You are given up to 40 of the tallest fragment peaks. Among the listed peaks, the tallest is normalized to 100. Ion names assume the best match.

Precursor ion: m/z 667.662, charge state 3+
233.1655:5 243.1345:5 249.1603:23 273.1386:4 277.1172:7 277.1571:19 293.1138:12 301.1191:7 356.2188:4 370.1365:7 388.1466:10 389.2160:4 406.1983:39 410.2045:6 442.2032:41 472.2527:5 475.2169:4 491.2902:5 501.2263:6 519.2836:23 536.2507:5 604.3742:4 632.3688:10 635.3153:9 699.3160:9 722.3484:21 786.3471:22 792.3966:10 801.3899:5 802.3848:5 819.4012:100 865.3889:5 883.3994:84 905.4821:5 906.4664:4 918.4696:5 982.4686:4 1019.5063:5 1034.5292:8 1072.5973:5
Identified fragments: 389.2160 y3+, 536.2507 y4+, 699.3160 y5+, 786.3471 y6+, 883.3994 y7+, 442.2032 y7++, 982.4686 y8+, 277.1571 b2+, 406.1983 b3+, 519.2836 b4+, 632.3688 b5+, 1019.5063 b9+, 472.2527 y4-CH4SO+, 635.3153 y5-CH4SO+, 722.3484 y6-CH4SO+, 819.4012 y7-CH4SO+, 865.3889 y7-H2O+, 410.2045 y7-CH4SO++, 918.4696 y8-CH4SO+, 249.1603 a2+, 491.2902 a4+, 604.3742 a5+, 243.1345 EL internal, 293.1138 YE internal, 356.2188 ELL internal, 388.1466 SN[Deamidated]GQ internal
Best candidate: IYELLSN[Deamidated]GQVPSYM[Oxidation]VDR
Reliability: fairly confident
Chemical formula: C88H137N21O30S | Calculated monoisotopic mass: 1999.9561 Da | Matched intensity: 86% | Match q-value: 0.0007 | From protein: Arylphorin (LOC113516268, Q24995) | Organism: Galleria mellonella | Residues whose order the peaks leave open: I1-Y2, S6-Q9, V15-R17

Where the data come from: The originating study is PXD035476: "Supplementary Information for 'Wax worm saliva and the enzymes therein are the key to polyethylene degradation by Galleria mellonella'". Species sampled: Galleria mellonella. Sample conditions: material: saliva; time: larva; medium: beeswax. Proteins were proteolysed with trypsin. Instrument = Q Exactive HF.